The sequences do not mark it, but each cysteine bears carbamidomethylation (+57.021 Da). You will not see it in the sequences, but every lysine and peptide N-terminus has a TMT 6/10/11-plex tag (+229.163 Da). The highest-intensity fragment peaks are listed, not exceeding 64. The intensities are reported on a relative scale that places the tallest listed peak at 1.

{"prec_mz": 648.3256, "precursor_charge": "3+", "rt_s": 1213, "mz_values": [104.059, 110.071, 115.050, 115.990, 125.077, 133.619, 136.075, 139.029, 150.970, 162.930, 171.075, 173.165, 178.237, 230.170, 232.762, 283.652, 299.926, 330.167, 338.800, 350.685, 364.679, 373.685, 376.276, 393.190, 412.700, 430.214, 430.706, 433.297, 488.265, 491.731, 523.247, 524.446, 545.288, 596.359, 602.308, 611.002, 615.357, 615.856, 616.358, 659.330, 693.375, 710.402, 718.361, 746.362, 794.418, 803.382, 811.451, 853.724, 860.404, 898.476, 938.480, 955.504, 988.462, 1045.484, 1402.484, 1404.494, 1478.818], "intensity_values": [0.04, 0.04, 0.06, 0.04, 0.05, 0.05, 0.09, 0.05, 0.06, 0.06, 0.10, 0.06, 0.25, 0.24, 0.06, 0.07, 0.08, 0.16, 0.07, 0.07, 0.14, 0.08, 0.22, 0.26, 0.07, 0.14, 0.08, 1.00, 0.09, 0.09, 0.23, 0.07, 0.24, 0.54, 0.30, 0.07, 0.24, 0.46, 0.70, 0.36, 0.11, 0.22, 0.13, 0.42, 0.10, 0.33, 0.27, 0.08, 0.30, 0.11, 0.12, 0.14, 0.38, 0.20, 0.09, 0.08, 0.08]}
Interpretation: GSGGGGGSGGQGSTNYGK (very high, 99%)
Intensity explained: 57%; Bond coverage: 14 of 17; Protein match: Heterogeneous nuclear ribonucleoprotein A/B (Q9XSY6); Protein positions: 248-265; Protein's organism: Felis catus; Neutral mass: 1941.955 Da; Order taken from the database: G1-G4
Peak labels: 115.050 = int(GG); 136.075 = immonium Y; 230.170 = cleaved tag; 376.276 = y1; 433.297 = y2; 488.265 = b4; 545.288 = b5; 596.359 = y3; 602.308 = b6; 659.330 = b7; 693.375 = y4-17; 710.402 = y4; 746.362 = b8; 794.418 = y5-17; 803.382 = b9; 811.451 = y5; 860.404 = b10; 898.476 = y6; 938.480 = y7-17; 955.504 = y7; 988.462 = b11; 1045.484 = b12

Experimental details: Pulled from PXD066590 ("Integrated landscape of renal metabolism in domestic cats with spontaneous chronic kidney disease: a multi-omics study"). Sample origin: Felis catus. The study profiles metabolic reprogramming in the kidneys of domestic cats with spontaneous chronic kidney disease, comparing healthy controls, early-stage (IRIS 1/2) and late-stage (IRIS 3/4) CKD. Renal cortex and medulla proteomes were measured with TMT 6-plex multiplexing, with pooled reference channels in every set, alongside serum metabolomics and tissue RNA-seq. Sample details: material: kidney medulla. Proteins were subjected to digestion with trypsin. Instrument = Orbitrap Fusion Lumos.